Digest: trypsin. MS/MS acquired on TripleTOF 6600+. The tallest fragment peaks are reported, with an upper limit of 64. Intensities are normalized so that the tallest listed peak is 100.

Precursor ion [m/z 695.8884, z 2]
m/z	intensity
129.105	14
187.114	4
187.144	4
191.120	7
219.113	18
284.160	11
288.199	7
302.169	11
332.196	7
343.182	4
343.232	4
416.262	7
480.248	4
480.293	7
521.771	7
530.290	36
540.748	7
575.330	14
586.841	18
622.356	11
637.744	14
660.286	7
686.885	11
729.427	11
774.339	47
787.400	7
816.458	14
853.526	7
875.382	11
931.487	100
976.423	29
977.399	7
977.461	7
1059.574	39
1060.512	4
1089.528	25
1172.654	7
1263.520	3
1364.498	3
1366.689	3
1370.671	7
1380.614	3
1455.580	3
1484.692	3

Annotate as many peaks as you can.
288.199: y(2) +IR
416.262: y(3) +Q
729.427: y(6) +IEA
816.458: y(7) +S
931.487: y(8) +D
1059.574: y(9) +K
530.290: y(9)^2+
1172.654: y(10) +I
586.841: y(10)^2+
622.356: y(11)^2+ +A
219.113: b(2) +FA
332.196: b(3) +I
575.330: b(5) +KD
521.771: y(9)-NH3^2+
191.120: a(2)
686.885: prec-H2O^2+

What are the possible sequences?
FAIKDSIEAQIR
Estimated probability: 0.99

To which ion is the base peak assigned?
mz=931.487; ion=y(8); description=the last 8 residues (DSIEAQIR), charge 1+